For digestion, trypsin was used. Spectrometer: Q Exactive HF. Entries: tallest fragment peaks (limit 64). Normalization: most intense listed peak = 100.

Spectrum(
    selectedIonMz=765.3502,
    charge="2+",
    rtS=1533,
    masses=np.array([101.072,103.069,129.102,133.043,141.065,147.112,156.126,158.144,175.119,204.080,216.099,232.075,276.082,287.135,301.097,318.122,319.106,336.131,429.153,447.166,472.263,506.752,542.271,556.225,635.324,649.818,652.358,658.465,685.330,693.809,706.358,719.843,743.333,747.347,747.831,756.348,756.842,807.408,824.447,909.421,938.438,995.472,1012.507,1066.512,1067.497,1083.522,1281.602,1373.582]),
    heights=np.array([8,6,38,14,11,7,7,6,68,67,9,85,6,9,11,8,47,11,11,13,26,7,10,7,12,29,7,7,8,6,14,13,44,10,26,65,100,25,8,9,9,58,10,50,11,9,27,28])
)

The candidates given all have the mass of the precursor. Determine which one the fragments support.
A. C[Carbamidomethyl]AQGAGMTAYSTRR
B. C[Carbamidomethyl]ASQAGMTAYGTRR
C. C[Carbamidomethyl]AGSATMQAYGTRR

B, that is, C[Carbamidomethyl]ASQAGMTAYGTRR.

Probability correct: 99%
Matched peaks: {"175.119": "y(1) +R", "652.358": "y(5)", "824.447": "y(7) +TA", "1012.507": "y(9) +GM", "506.752": "y(9) 2+", "1083.522": "y(10) +A", "542.271": "y(10) 2+", "649.818": "y(12) 2+ +SQ", "685.330": "y(13) 2+ +A", "232.075": "b(2) +C[Carbamidomethyl]A", "319.106": "b(3) +S", "447.166": "b(4) +Q", "472.263": "y(4)-NH3", "635.324": "y(5)-NH3", "706.358": "y(6)-NH3", "807.408": "y(7)-NH3", "938.438": "y(8)-NH3", "995.472": "y(9)-NH3", "1066.512": "y(10)-NH3", "1281.602": "y(12)-NH3", "301.097": "b(3)-H2O", "429.153": "b(4)-H2O", "133.043": "a(1)", "204.080": "a(2)", "756.348": "p-H2O 2+", "756.842": "p-NH3 2+", "216.099": "int SQ", "287.135": "int ASQ", "101.072": "imm Q"}